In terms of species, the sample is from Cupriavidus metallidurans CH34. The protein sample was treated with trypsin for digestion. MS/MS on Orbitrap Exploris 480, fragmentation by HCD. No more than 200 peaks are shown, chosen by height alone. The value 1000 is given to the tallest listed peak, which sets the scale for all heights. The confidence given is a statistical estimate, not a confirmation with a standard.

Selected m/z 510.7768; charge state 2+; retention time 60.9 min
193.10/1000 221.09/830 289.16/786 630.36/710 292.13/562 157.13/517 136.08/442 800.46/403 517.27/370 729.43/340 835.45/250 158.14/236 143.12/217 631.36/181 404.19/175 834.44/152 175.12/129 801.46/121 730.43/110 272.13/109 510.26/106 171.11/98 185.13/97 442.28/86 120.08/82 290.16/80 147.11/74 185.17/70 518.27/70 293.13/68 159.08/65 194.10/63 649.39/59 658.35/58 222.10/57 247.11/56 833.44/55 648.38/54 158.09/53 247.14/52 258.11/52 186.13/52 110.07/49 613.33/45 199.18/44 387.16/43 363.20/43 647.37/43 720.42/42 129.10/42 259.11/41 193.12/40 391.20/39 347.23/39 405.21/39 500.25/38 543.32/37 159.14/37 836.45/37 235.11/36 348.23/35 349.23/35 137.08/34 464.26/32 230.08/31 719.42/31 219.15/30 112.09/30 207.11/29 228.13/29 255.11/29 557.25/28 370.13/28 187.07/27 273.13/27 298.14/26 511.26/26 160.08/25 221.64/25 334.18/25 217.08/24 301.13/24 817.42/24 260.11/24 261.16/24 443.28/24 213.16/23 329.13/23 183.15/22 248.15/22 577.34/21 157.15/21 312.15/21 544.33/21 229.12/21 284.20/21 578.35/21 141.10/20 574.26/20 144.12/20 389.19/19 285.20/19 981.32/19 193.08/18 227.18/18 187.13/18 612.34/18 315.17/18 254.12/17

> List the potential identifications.
#1 GYAVLLDNR 99%

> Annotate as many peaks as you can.
  175.12 y1 +R
  289.16 y2 +N
  404.19 y3 +D
  517.27 y4 +L
  630.36 y5 +L
  729.43 y6 +V
  800.46 y7 +A
  221.09 b2 +GY
  292.13 b3 +A
  391.20 b4 +V
  158.09 y1-NH3
  272.13 y2-NH3
  387.16 y3-NH3
  500.25 y4-NH3
  612.34 y5-H2O
  613.33 y5-NH3
  193.10 a2
  363.20 a4
  143.12 int(AV-CO)
  171.11 int(AV)
  185.17 int(VL-CO)
  199.18 int(LL-CO)
  207.11 int(YA-CO)
  213.16 int(VL)
  227.18 int(LL)
  229.12 int(LD)
  230.08 int(DN)
  235.11 int(YA)
  284.20 int(AVL)
  334.18 int(YAV)
  112.09 immonium R-NH3
  136.08 immonium Y
  137.08 immonium Y iso1
  144.12 int(AV-CO) iso1
  194.10 a2 iso1
  222.10 b2 iso1
  273.13 y2-NH3 iso1
  290.16 y2 iso1
  293.13 b3 iso1
  518.27 y4 iso1
  631.36 y5 iso1
  730.43 y6 iso1
  801.46 y7 iso1

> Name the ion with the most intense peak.
Peak m/z 193.10 -> a2: the first 2 residues (GY), charge 1+, minus CO.